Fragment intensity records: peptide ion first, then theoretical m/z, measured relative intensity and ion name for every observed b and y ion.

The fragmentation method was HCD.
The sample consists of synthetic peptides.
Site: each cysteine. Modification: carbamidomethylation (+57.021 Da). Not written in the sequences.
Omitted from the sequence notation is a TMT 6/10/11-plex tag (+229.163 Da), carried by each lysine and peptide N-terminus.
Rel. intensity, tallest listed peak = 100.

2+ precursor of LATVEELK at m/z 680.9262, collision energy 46
343.254 100 b1
376.276 55 y1
414.291 74 b2
489.360 32 y2
515.339 69 b3
614.407 20 b4
618.402 16 y3
743.450 29 b5
747.445 12 y4
846.513 5 y5
872.493 15 b6
947.561 4 y6
985.577 2 b7
1018.598 5 y7

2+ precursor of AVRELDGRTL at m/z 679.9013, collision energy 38
233.150 7 y2
301.207 7 b1
399.755 1 b5^2
400.276 5 b2
446.272 100 y4
457.269 16 b6^2
529.801 1 y9^2
556.377 4 b3
561.299 3 y5
563.830 28 b8^2
614.354 21 b9^2
674.383 6 y6
685.419 3 b4
798.503 2 b5
803.426 4 y7
913.530 64 b6
970.552 2 b7

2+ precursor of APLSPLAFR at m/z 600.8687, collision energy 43
175.119 77 y1
301.207 100 b1
322.187 12 y2
393.224 9 y3
398.260 10 b2
506.309 3 y4
511.344 25 b3
598.376 70 b4
603.361 23 y5
690.393 18 y6
695.429 2 b5
803.477 9 y7
808.513 13 b6
879.550 8 b7
900.530 66 y8